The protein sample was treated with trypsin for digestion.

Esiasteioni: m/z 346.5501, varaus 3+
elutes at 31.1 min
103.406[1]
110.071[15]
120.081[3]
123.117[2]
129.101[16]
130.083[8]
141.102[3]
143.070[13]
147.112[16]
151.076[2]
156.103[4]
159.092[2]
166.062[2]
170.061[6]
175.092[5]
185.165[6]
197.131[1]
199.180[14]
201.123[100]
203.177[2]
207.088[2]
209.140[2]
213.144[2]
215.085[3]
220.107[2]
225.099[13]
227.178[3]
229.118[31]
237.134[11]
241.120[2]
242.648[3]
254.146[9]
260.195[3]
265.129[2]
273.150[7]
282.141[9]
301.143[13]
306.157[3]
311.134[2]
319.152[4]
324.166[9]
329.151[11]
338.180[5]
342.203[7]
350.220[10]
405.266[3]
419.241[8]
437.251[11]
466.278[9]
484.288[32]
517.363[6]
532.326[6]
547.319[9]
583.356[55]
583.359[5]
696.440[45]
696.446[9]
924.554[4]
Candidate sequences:
1. IDLIVHSLK (confident)
Molecular formula: C48H84N12O13
Explained intensity: 69%
Cleavages seen: 7 of 8
Order not fixed by the main ion series: H6-S7
Annotation:
y1 +K	147.112
y2 +L	260.195
y4 +HS	484.288
y4²⁺	242.648
y5 +V	583.356
y6 +I	696.440
y7²⁺ +L	405.266
y8 +D	924.554
b2 +ID	229.118
b3 +L	342.203
y1-H2O	129.101
y4-H2O	466.278
a2	201.123
internal HS-H2O	207.088
internal VH-CO	209.140
internal HS	225.099
internal VH	237.134
internal VHS-H2O	306.157
internal VHS	324.166
internal HSL	338.180
internal IVH	350.220
internal IVHS	437.251
imm(H)	110.071